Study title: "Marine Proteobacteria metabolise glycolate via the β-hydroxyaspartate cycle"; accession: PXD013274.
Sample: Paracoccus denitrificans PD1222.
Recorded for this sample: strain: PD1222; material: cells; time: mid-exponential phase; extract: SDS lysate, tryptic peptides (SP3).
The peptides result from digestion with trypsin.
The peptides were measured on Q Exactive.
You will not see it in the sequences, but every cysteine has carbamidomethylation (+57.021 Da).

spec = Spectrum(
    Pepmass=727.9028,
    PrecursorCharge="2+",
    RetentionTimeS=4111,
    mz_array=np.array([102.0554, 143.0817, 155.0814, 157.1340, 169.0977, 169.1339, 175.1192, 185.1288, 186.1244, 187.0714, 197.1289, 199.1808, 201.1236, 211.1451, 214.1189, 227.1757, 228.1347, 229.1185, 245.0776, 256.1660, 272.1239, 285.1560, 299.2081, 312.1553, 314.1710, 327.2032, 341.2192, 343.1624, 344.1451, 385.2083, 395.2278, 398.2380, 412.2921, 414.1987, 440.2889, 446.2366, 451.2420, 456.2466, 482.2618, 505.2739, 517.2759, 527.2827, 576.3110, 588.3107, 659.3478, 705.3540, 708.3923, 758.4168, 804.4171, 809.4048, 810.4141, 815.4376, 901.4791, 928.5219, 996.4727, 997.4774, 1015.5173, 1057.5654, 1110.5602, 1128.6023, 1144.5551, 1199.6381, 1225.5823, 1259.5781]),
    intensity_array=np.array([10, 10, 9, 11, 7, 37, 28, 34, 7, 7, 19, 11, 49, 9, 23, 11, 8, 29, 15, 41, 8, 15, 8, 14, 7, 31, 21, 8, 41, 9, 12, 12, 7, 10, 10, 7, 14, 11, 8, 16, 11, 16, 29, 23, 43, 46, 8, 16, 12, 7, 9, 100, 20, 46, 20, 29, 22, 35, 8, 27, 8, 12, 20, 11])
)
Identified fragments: 175.1192 y1 +R, 446.2366 y4 +AAE, 517.2759 y5 +A, 588.3107 y6 +A, 659.3478 y7 +A, 758.4168 y8 +V, 815.4376 y9 +G, 928.5219 y10 +L, 1057.5654 y11 +E, 1128.6023 y12 +A, 1199.6381 y13 +A, 185.1288 b2 +LA, 256.1660 b3 +A, 327.2032 b4 +A, 398.2380 b5 +A, 527.2827 b6 +E, 456.2466 y10-NH3++, 157.1340 a2, 299.2081 a4, 143.0817 AA internal, 214.1189 AAA internal, 228.1347 GVA internal, 272.1239 AAE internal, 285.1560 AAAA internal, 314.1710 AEL internal, 343.1624 AAAE internal, 385.2083 AAEL internal, 102.0554 immonium E
Putative peptide: LAAAAELGVAAAAAER (confidence 99%)
PTMs: none
Molecular formula: C62H107N19O21
Mass error: +1.5 ppm
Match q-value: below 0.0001
From protein: Type I secretion outer membrane protein, TolC family (Pden_2727, A1B5L7)
Location: 252-267
Protein's organism: Paracoccus denitrificans
Neutral mass: 1453.791 Da
Residues whose order the peaks leave open: L1-A2, A13-E15
Likely interfering peptide: ILNVVGEPVDEGGPVEATQTR (3+, m/z 727.38): 227.1757 b2, 341.2192 b3, 440.2889 b4, 505.2739 y4, 576.3110 y5, 705.3540 y6, 804.4171 y7, 901.4791 y8, 1015.5173 y10, 1144.5551 y11